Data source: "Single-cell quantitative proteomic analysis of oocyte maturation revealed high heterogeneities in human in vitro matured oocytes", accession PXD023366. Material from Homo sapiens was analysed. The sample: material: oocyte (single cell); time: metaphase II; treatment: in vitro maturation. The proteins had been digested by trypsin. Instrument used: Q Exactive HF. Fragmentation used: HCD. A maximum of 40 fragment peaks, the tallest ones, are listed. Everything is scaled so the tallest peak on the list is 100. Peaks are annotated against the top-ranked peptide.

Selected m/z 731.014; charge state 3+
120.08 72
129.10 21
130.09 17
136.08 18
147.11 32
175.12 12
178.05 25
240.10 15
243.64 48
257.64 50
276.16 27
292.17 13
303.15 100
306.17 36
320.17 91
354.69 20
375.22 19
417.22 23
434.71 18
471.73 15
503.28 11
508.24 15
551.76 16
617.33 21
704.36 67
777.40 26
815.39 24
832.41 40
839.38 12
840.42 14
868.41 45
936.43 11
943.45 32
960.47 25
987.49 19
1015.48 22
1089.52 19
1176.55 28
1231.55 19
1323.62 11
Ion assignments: 147.11 (y(1) +K); 276.16 (y(2) +E); 375.22 (y(3) +V); 503.28 (y(4) +Q); 617.33 (y(5) +N); 704.36 (y(6) +S); 832.41 (y(7) +Q); 960.47 (y(8) +Q); 1089.52 (y(9) +E); 1176.55 (y(10) +S); 1323.62 (y(11) +F); 839.38 (y(14)^2 +PPC[Carbamidomethyl]); 936.43 (y(16)^2 +PP); 320.17 (b(2) +YR); 417.22 (b(3) +P); 257.64 (b(4)^2 +P); 306.17 (b(5)^2 +P); 354.69 (b(6)^2 +P); 868.41 (b(7) +C[Carbamidomethyl]); 434.71 (b(7)^2); 1015.48 (b(8) +F); 508.24 (b(8)^2); 551.76 (b(9)^2 +S); 1231.55 (b(10) +E); 129.10 (y(1)-H2O); 130.09 (y(1)-NH3); 815.39 (y(7)-NH3); 943.45 (y(8)-NH3); 471.73 (y(8)-H2O^2); 303.15 (b(2)-NH3); 840.42 (a(7)); 987.49 (a(8)); 120.08 (immonium F); 136.08 (immonium Y)
Best hit: YRPPPPC[Carbamidomethyl]FSEQQSNQVEK
Confidence: 99%
PTMs: carbamidomethylation on C7
Share of listed intensity explained: 88%
Cleavages seen: 16 of 17
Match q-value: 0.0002
Species: Homo sapiens
Neutral mass: 2190.020 Da
Order not fixed by the main ion series: Y1-R2